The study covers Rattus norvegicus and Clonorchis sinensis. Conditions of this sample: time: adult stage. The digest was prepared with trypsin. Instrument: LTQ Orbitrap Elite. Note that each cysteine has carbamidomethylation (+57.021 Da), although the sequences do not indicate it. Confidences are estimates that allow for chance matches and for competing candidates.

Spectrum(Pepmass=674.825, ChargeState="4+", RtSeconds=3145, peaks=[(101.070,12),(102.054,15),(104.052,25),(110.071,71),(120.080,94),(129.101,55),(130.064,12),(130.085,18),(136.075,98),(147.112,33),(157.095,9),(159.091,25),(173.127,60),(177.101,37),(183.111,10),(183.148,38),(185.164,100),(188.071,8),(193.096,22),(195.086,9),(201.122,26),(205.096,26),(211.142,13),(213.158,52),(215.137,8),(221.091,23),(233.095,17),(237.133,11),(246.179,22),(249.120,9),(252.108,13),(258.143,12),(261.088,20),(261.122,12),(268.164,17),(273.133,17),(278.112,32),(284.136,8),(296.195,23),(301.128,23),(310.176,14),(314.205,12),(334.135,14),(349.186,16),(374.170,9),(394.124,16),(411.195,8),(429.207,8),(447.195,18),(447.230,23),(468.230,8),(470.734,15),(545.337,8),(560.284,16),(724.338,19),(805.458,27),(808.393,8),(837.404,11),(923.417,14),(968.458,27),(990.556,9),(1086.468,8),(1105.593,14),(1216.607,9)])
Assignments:
y(1) +K: 147.112
y(2) +Y: 310.176
y(3) +H: 447.230
y(6) +DFV: 808.393
y(7) +D: 923.417
y(8) +Y: 1086.468
b(2) +ME: 261.088
b(3) +L: 374.170
b(7): 724.338
b(8)(2+) +P: 411.195
b(9) +F: 968.458
y(1)-H2O: 129.101
y(1)-NH3: 130.085
a(2): 233.095
int. HGG: 252.108
int. PIG: 268.164
int. GFE: 334.135
int. YDD: 394.124
immonium E: 102.054
immonium M: 104.052
immonium H: 110.071
immonium F: 120.080
immonium Y: 136.075
Candidate peptides:
- MELVHGGPFPIGFEVYDDFVHYK (confidence 99%)
Theoretical neutral mass: 2695.2781 Da
Share of listed intensity explained: 43%
Bonds covered: 11 of 22
Protein: Cathepsin C (CLF_111062, G7YUA0)
Taxon: Clonorchis sinensis
Precursor neutral mass: 2695.271 Da
Stretches of unproven order: M1-E2, V4-G7, P10-V15, D18-V20